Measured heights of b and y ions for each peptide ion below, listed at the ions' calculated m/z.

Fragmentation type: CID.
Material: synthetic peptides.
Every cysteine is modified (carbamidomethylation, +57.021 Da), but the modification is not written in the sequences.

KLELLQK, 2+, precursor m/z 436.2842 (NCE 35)
147.113 8 y1
242.186 5 b2
275.171 5 y2
371.229 5 b3
388.255 8 y3
484.313 8 b4
501.340 14 y4
597.397 16 b5
630.382 57 y5
725.456 19 b6
743.466 100 y6

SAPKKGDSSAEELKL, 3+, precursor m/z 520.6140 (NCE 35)
159.076 4 b2
187.144 2 y3^2+
256.129 1 b3
260.197 12 y2
285.174 1 b6^2+
316.187 2 y5^2+
342.687 23 b7^2+
351.705 5 y6^2+
373.281 27 y3
384.224 2 b4
386.203 11 b8^2+
395.221 2 y7^2+
429.719 9 b9^2+
438.737 11 y8^2+
465.238 6 b10^2+
496.251 11 y9^2+
502.324 67 y4
512.319 35 b5
529.759 6 b11^2+
569.341 4 b6
588.809 8 y11^2+
594.281 49 b12^2+
631.366 15 y5
650.823 66 b13^2+
652.856 9 y12^2+
684.367 6 b7
701.383 100 y13^2+
702.403 26 y6
714.870 81 b14^2+
736.901 19 y14^2+
771.400 5 b8
789.435 5 y7
858.432 1 b9
876.467 12 y8
929.469 1 b10
1048.516 2 y10
1187.554 1 b12

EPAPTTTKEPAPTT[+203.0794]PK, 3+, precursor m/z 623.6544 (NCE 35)
227.103 2 b2
298.140 2 b3
373.700 22 y5^2+
413.719 5 b8^2+
457.745 61 y7^2+
478.240 8 b9^2+
522.266 6 y8^2+
526.767 2 b10^2+
548.293 32 y3
562.285 4 b11^2+
586.314 6 y9^2+
597.288 3 b6
610.812 1 b12^2+
636.838 9 y10^2+
649.340 1 y4
687.362 19 y11^2+
737.885 7 y12^2+
746.393 100 y5
786.412 40 y13^2+
813.399 1 b14^2+
817.430 7 y6
821.930 16 y14^2+
826.430 14 b8
914.483 31 y7
955.473 2 b9
1043.526 3 y8